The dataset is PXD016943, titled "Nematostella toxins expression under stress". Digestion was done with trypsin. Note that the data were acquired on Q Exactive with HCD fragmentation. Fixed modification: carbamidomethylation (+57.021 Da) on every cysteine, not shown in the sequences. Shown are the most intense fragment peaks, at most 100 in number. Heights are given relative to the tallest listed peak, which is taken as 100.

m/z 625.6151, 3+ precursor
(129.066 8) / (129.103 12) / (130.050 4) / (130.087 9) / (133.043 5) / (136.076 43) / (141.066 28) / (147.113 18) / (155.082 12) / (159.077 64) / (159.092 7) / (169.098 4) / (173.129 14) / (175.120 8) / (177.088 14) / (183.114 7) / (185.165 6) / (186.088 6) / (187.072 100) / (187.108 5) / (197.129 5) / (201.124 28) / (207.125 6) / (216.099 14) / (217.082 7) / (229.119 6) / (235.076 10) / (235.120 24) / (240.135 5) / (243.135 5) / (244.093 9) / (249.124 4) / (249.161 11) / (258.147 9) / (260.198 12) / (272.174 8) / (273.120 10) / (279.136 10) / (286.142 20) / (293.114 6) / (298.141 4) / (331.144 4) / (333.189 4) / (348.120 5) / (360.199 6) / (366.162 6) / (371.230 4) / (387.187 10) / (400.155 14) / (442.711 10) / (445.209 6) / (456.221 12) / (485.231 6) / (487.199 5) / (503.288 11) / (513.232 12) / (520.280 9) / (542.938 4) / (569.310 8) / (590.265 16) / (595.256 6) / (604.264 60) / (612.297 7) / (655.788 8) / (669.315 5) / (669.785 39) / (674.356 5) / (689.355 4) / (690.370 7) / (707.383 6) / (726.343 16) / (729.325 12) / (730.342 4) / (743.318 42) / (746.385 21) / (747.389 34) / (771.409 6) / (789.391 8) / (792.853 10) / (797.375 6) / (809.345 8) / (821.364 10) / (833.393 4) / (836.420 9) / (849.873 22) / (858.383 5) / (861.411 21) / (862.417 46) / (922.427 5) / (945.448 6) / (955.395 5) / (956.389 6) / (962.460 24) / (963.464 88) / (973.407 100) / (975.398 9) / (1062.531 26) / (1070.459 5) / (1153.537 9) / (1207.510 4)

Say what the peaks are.
177.088 y2
456.221 b4
569.310 b5
858.383 b7
973.407 b8
1070.459 b9
1207.510 b10
604.264 b10++
669.785 b11++
743.318 b12++
792.853 b13++
821.364 b14++
849.873 b15++
159.077 y2-H2O
216.099 y3-H2O
273.120 y4-H2O
442.711 y9-H2O++
955.395 b8-H2O
956.389 b8-NH3
595.256 b10-H2O++
186.088 int GGA
366.162 int PHM
513.232 int PHMF
612.297 int PHMFV
669.315 int PHMFVG
133.043 C(cam) immonium

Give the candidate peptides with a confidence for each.
RPSDICEDPHMFVGGAS
Confidence in the match: confident, 99%

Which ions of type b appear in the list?
b4, b5, b7, b8, b9, b10, b11, b12, b13, b14 and b15.